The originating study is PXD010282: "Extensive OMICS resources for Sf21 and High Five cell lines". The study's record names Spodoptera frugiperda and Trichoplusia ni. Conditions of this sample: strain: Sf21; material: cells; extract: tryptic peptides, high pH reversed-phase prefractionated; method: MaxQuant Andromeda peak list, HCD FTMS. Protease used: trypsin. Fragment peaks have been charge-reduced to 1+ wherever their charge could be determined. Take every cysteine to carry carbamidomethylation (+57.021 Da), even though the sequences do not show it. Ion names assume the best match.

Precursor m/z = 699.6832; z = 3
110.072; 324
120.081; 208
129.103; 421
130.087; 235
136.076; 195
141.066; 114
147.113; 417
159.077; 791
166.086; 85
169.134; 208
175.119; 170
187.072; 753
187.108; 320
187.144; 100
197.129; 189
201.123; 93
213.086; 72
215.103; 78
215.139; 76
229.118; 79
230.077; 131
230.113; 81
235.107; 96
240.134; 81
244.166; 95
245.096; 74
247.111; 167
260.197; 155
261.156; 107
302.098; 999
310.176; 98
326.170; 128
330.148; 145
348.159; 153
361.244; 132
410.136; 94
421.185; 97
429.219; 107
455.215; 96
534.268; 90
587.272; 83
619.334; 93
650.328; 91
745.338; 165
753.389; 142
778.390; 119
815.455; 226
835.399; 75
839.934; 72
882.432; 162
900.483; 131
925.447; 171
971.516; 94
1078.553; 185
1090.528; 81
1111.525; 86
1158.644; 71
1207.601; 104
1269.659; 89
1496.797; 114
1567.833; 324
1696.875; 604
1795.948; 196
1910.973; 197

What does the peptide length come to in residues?
Number of residues: 19.

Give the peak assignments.
302.098: b3; 159.077: a2; 187.072: b2; 1696.875: y15; 129.103: y1-H2O; 147.113: y1; 1567.833: y14; 187.108: int. DV-CO; 130.087: y1-NH3; 815.455: y7; 169.134: int. PV-CO; 1910.973: y17; 1795.948: y16; 197.129: int. PV; 925.447: b9; 260.197: y2; 361.244: y3; 326.170: int. PVE; 1496.797: y13; 187.144: int. TI-CO; 455.215: int. PVEE; 619.334: y5; 201.123: int. VE-CO; 1269.659: y11; 229.118: int. VE; 215.103: int. DV; 215.139: int. TI; 839.934: y15-H2O++

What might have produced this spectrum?
DADVEAARPVEEPVEETIK
Assignment confidence: 99%

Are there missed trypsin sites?
Zero missed sites.